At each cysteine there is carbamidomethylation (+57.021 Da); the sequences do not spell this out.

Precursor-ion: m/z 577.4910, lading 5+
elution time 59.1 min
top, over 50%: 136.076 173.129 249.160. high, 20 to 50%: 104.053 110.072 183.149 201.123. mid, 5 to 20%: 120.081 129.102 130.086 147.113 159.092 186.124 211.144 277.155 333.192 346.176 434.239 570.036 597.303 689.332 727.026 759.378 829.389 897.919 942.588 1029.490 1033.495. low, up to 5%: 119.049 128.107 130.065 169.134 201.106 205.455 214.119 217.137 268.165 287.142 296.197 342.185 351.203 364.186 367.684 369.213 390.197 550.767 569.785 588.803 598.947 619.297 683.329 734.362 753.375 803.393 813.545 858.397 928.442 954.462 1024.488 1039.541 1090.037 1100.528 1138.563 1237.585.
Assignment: YLSIMPLGTIHCIFHATGHHYTWK
Conf.: 0.99
Lower-ranked matches: n/a
Monoisotopic mass: 2882.4149 Da
Explained intensity: 84%
Annotated peaks:
* 136.076 = imm(Y)
* 173.129 = int LS-CO
* 249.160 = a2
* 201.123 = int LS
* 110.072 = imm(H)
* 104.053 = imm(M)
* 183.149 = int PL-CO
* 277.155 = b2
* 759.378 = y19^3
* 1033.495 = y17^2
* 120.081 = imm(F)
* 689.332 = y17^3
* 897.919 = y14^2
* 129.102 = y1-H2O
* 1029.490 = y8
* 434.239 = y3
* 211.144 = int PL
* 147.113 = y1
* 333.192 = y2
* 159.092 = imm(W)
* 346.176 = b3-H2O
* 829.389 = y13^2
* 727.026 = y18^3
* 130.086 = y1-NH3
* 597.303 = y4
* 1100.528 = y9
* 734.362 = y5
* 1090.037 = y18^2
* 1024.488 = y17-H2O^2
* 598.947 = y14^3
* 342.185 = int IMP
* 364.186 = b3
* 619.297 = y10^2
* 1138.563 = y19^2
* 268.165 = int PLG
* 954.462 = y15^2
* 367.684 = y5^2
* 369.213 = int PLGT
* 550.767 = y9^2
* 928.442 = y7
* 1237.585 = y10

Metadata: Biological source: Homo sapiens. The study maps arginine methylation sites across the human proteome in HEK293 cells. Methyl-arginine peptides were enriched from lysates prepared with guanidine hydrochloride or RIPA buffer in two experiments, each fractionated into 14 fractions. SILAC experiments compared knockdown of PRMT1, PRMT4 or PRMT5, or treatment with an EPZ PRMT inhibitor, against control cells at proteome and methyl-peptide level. Conditions of this sample: strain: HEK293; material: cells; method: SILAC labelling; fraction: 14. The enzyme used for digestion was trypsin. The fragmentation method was HCD.